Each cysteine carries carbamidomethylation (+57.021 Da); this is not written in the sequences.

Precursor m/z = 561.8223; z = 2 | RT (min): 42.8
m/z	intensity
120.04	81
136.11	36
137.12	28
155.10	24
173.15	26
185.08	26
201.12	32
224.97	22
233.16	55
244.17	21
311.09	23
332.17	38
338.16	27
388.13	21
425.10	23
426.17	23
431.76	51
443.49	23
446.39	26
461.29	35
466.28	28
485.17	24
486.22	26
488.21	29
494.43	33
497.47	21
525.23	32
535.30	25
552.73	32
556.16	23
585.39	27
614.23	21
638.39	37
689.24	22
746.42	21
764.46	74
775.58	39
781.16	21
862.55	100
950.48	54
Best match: FLSHLVDGVK(+8.01) (firm)
Modifications: a heavy SILAC label on K10
Formula: C46[13C]6H83N11[15N]2O14
Theoretical neutral mass: 1121.6324 Da
Precursor error: -2.1 ppm
Bond coverage: 8 of 9
Organism: Homo sapiens
Neutral mass: 1121.630 Da
Order not fixed by the main ion series: G8-V9
Peak labels:
155.10 y1
233.16 a2
311.09 y3
426.17 y4
431.76 y8^2+
485.17 b4
488.21 y9^2+
525.23 y5
552.73 prec-H2O^2+
638.39 y6
775.58 y7
862.55 y8
950.48 b9-H2O

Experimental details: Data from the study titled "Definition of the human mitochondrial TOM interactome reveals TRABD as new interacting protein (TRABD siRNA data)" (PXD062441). The sample was obtained from Homo sapiens. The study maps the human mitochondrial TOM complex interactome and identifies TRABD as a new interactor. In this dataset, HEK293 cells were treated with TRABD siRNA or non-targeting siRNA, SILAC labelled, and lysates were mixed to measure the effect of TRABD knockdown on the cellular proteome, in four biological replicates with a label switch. Sample details: strain: HEK293 Flp-In T-REx; material: whole cell lysate; medium: SILAC DMEM high glucose with 10% dialyzed FBS; time: 72 h after siRNA transfection; silac mix: TRABD siRNA versus non-targeting siRNA. Cleavage enzyme: trypsin. Setup: Orbitrap Ascend, HCD. Fragment tolerance: 0.5 m/z.